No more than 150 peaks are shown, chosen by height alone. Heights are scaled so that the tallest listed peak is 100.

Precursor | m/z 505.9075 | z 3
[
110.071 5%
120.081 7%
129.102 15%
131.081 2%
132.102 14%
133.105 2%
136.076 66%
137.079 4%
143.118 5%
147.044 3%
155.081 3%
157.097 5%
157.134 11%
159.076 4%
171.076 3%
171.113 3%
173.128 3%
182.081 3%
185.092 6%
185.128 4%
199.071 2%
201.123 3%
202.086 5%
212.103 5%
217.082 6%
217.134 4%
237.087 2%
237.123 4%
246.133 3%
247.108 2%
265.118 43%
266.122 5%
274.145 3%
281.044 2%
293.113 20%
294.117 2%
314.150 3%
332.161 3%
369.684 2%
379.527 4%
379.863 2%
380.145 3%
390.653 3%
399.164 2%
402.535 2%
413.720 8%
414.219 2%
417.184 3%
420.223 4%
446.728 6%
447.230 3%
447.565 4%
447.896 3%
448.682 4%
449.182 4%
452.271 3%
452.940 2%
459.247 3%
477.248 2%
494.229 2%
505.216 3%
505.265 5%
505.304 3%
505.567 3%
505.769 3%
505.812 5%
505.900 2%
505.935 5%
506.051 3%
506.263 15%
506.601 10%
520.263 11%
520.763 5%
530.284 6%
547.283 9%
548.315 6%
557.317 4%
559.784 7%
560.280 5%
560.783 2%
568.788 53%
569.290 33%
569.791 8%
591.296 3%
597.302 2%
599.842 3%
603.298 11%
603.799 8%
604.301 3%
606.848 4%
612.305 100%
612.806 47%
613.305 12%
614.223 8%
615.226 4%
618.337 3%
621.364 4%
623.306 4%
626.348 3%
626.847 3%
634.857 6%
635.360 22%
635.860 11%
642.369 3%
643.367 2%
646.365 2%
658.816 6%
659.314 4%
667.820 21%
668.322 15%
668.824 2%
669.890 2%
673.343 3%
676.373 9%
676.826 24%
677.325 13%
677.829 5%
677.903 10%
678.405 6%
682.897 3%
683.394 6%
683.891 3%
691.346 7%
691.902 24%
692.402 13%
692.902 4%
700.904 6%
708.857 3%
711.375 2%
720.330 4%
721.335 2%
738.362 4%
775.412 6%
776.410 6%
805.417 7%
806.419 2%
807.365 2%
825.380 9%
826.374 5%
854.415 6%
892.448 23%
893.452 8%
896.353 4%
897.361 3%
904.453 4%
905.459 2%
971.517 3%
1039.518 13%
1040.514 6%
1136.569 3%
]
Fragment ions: y4 (420.223), y5 (548.315), y6 (676.373), y7 (805.417), y8 (892.448), y8²⁺ (446.728), y9 (1039.518), y9²⁺ (520.263), y10 (1136.569), y10²⁺ (568.788), y10³⁺ (379.527), y11²⁺ (612.305), y12²⁺ (676.826), b2 (293.113), b3 (380.145), y10-H2O²⁺ (559.784), y11-H2O²⁺ (603.298), y12-H2O²⁺ (667.820), a2 (265.118), internal-AS-CO (131.081), internal-SP-CO (157.097), internal-AS (159.076), internal-SP (185.092), internal-ES-H2O (199.071), internal-ES (217.082), internal-SPF-H2O (314.150), internal-SPF (332.161), imm F (120.081), imm Y (136.076), imm Y iso1 (137.079), a2 iso1 (266.122), b2 iso1 (294.117), y10³⁺ iso1 (379.863), y8²⁺ iso1 (447.230), y9²⁺ iso1 (520.763), y10-H2O²⁺ iso1 (560.280), y10-H2O²⁺ iso2 (560.783), y10²⁺ iso1 (569.290), y10²⁺ iso2 (569.791), y11-H2O²⁺ iso1 (603.799), y11-H2O²⁺ iso2 (604.301), y11²⁺ iso1 (612.806), y11²⁺ iso2 (613.305), y12-H2O²⁺ iso1 (668.322), y12-H2O²⁺ iso2 (668.824), y12²⁺ iso1 (677.325), y12²⁺ iso2 (677.829), y7 iso1 (806.419), y8 iso1 (893.452), y9 iso1 (1040.514)
Proposed sequence: YESPFSEQKRASS [0.99]
Modified residues: none; Elemental formula: C65H98N18O24; Monoisotopic mass: 1514.7001 Da; Mass error: +0.4 ppm; Matched intensity: 58%; Cleavages seen: 9 of 12; From protein: Glycine dehydrogenase (decarboxylating), mitochondrial (GLDC, P23378); Organism: Homo sapiens; Residues the ladder does not order: R10-S13

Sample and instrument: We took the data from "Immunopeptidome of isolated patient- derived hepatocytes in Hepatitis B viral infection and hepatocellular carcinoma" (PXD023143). This sample is of Homo sapiens origin. No protease was added before measurement. These are HCD spectra acquired on Orbitrap Fusion Lumos.